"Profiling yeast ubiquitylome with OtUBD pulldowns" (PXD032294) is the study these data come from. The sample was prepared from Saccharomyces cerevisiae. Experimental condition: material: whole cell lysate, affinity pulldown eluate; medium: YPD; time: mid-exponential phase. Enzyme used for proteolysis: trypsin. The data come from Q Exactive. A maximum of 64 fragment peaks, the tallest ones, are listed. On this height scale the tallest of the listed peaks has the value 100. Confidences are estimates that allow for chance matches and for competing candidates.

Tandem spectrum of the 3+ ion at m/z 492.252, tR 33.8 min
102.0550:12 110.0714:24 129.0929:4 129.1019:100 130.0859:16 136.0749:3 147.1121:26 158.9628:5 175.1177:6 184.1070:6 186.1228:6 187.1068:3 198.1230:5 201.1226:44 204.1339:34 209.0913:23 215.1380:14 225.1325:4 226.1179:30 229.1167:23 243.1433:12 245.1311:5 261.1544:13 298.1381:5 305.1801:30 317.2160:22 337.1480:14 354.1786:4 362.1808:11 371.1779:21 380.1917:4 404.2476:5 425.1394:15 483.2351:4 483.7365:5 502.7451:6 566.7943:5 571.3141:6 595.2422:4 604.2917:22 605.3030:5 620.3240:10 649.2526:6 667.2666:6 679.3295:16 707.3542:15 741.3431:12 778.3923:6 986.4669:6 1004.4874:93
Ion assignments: y1 +K at 147.1121 | y2 +G at 204.1339 | y3 +T at 305.1801 | y4 +V at 404.2476 | y6 +ES at 620.3240 | y7 +S at 707.3542 | y7²⁺ at 354.1786 | y8 +A at 778.3923 | y10 +PE at 1004.4874 | y10²⁺ at 502.7451 | y11²⁺ +K at 566.7943 | b2 +VE at 229.1167 | y1-H2O at 129.1019 | y1-NH3 at 130.0859 | y2-H2O at 186.1228 | y2-NH3 at 187.1068 | y10-H2O at 986.4669 | b6-H2O at 679.3295 | a2 at 201.1226 | internal NK at 243.1433 | internal PEA at 298.1381 | immonium E at 102.0550
Putative peptide: VENKPEASESVTGK [near certain, 99%]
Monoisotopic mass: 1473.7311 Da
Intensity explained: 61%
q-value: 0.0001
Protein: Pre-mRNA-splicing factor SAD1 (SAD1, P43589)
Location: 267-280
Organism: Saccharomyces cerevisiae
Neutral mass: 1473.734 Da
Order taken from the database: V1-E2, P5-E6, E9-S10